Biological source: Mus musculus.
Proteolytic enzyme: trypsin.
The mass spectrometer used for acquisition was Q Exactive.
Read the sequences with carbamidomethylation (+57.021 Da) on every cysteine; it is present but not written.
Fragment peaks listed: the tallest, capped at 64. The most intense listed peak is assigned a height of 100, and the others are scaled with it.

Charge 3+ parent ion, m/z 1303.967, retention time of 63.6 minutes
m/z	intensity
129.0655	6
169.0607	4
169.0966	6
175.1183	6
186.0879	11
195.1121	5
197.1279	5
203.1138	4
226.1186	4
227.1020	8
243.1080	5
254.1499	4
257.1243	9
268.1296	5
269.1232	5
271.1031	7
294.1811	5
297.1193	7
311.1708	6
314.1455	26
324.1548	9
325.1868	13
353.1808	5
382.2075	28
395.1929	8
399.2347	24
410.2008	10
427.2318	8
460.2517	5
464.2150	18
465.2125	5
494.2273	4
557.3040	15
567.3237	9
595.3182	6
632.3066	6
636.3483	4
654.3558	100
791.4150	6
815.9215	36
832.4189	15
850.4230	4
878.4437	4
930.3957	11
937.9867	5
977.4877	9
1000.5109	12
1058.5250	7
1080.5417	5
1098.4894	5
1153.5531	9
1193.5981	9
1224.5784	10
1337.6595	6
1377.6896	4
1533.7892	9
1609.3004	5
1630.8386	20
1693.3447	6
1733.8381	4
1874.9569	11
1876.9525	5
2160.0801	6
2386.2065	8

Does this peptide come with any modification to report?
Yes. Reportable: phosphorylation on S12.

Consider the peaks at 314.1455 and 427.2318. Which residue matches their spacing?
gap=113.0863; residue=leucine or isoleucine (L/I); residue mass=113.0841

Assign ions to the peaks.
175.1183 = y1 +R; 460.2517 = y4 +PTS; 557.3040 = y5 +P; 654.3558 = y6 +P; 791.4150 = y7 +H; 878.4437 = y8 +S; 1153.5531 = y11 +SGM; 1224.5784 = y12 +A; 1337.6595 = y13 +L; 1533.7892 = y15 +PV; 1630.8386 = y16 +P; 815.9215 = y16(2+); 1874.9569 = y18 +PF; 937.9867 = y18(2+); 2160.0801 = y21 +PST; 1080.5417 = y21(2+); 2386.2065 = y23 +PE; 1193.5981 = y23(2+); 1377.6896 = y27(2+); 129.0655 = b2 +AG; 257.1243 = b3 +Q; 314.1455 = b4 +G; 427.2318 = b5 +I; 595.3182 = b7 +PA; 636.3483 = y6-H2O; 1609.3004 = y32-H3PO4(2+); 1693.3447 = y34-H3PO4(2+); 1733.8381 = y34-NH3(2+); 297.1193 = b4-NH3; 410.2008 = b5-NH3; 1058.5250 = b12-H3PO4; 399.2347 = a5; 567.3237 = a7; 169.0966 = int(PA); 186.0879 = int(GQ); 195.1121 = int(PP); 197.1279 = int(VP); 227.1020 = int(PE); 243.1080 = int(GQG); 294.1811 = int(PPV); 324.1548 = int(PPE); 395.1929 = int(APPE)

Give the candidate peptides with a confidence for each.
AGQGIPAPPEAS(+79.97)PTAVPEPSTPFPPVLASGMSHPPPTSR
Reliability: 98%

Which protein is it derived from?
UV excision repair protein RAD23 homolog A (Rad23a, P54726), residues 81 to 119.

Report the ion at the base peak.
The peak at m/z 654.3558 is assigned to y6, which represents the last 6 residues (PPPTSR), charge 1+.